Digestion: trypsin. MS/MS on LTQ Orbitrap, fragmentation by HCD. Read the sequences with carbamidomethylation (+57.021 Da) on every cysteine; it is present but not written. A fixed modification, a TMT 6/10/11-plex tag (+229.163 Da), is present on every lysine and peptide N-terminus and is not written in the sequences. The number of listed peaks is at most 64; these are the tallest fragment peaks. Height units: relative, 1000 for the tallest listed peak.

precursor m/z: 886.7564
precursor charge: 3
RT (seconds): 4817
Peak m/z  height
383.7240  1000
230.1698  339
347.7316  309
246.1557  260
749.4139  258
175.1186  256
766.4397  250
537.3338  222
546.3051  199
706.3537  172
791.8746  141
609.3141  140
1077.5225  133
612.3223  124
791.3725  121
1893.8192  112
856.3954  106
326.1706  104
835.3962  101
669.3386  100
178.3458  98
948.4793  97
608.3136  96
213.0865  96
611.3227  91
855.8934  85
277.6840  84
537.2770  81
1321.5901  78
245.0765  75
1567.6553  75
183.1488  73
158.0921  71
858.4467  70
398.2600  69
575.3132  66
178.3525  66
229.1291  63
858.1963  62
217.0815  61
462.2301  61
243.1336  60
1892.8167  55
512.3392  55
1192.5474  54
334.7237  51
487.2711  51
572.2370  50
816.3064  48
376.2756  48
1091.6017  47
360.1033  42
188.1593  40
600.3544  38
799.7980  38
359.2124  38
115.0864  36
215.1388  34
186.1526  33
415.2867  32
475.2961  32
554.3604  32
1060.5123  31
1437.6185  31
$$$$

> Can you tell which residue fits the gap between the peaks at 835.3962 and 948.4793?
The step is 113.0831; leucine or isoleucine (L/I) has residue mass 113.0841 and matches it.

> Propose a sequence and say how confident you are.
PARPDPIDMDEDELEMLSEAR (high, 99%)

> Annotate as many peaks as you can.
y1 at 175.1186, y2 at 246.1557, y4 at 462.2301, y5 at 575.3132, y6 at 706.3537, y7 at 835.3962, y8 at 948.4793, y9 at 1077.5225, y10 at 1192.5474, y11 at 1321.5901, y13 at 1567.6553, y16 at 1892.8167, b2 at 398.2600, b3 at 554.3604, b3++ at 277.6840, b5 at 766.4397, b5++ at 383.7240, b8 at 1091.6017, b8++ at 546.3051, b10++ at 669.3386, b12++ at 791.3725, b13++ at 855.8934, y1-NH3 at 158.0921, y2-NH3 at 229.1291, b3-NH3 at 537.3338, b5-NH3 at 749.4139, int(PD) at 213.0865, int(EL-CO) at 215.1388, int(SE) at 217.0815, int(EL) at 243.1336, int(DE) at 245.0765, int(DPI) at 326.1706, int(DED) at 360.1033, int(PIDMD) at 572.2370, intact tag at 230.1698, b12++ 13C at 791.8746, b13++ 13C at 856.3954, y16 13C at 1893.8192

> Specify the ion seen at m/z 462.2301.
The ion at m/z 462.2301 is y4, corresponding to the last 4 residues (SEAR), charge 1+.

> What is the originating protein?
Cell division cycle 5-like protein (CDC5L, Q99459, Homo sapiens), residues 136 to 156 (not unique: other genes encoding it, 6).